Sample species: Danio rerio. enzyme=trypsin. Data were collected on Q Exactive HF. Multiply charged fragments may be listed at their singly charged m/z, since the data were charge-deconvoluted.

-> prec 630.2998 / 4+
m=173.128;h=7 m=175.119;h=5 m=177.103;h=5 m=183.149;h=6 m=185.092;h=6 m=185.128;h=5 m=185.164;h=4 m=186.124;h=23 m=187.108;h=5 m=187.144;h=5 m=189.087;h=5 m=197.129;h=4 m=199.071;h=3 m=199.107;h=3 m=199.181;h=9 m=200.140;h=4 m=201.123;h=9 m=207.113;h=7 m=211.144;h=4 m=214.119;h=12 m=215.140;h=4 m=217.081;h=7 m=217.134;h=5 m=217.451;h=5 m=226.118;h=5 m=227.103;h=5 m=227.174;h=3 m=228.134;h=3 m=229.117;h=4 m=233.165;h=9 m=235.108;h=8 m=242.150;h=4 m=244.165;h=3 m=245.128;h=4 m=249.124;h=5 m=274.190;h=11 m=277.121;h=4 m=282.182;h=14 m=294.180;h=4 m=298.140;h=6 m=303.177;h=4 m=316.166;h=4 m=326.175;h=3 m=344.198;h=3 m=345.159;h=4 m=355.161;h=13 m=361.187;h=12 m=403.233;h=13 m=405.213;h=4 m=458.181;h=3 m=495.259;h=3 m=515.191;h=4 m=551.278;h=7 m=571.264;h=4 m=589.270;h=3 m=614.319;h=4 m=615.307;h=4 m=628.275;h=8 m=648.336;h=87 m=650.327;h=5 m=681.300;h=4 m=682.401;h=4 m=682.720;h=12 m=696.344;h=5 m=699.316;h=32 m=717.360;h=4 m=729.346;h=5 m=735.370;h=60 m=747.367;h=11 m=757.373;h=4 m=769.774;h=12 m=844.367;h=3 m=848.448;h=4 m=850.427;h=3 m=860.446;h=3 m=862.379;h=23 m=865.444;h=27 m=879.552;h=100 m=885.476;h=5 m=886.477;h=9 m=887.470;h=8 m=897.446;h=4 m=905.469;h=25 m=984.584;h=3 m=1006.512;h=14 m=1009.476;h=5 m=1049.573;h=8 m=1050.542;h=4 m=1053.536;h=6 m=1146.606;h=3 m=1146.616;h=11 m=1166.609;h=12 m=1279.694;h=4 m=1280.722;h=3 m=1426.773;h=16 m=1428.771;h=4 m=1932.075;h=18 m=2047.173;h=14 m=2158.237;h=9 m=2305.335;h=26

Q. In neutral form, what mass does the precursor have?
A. The neutral mass is 2517.170 Da, from (m/z − 1.00728) × 4.

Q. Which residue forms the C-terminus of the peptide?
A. That is lysine (K).

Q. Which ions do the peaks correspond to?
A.
mz,ion
294.180,y2 +FK
551.278,y4 +EQ
648.336,y5 +P
735.370,y6 +S
848.448,y7 +L
905.469,y8 +G
1006.512,y9 +T
226.118,b3 +GPA
355.161,b4 +E
515.191,b5 +C(+57.02)
628.275,b6 +L
699.316,b7 +A
862.379,b8 +Y
405.213,y3-NH3
717.360,y6-H2O
887.470,y8-H2O
681.300,b7-H2O
844.367,b8-H2O
298.140,int. PAE
345.159,int. C(+57.02)LA
495.259,int. LAYF

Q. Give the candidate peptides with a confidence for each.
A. GPAEC(+57.02)LAYFSVSETTGLSPEQFK, very high, 99%

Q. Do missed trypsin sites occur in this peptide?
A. Missed sites: 0.

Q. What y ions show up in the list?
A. y2, y4, y5, y6, y7, y8 and y9.

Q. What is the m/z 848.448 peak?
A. It is y7 at m/z 848.448: the last 7 residues (LSPEQFK), charge 1+.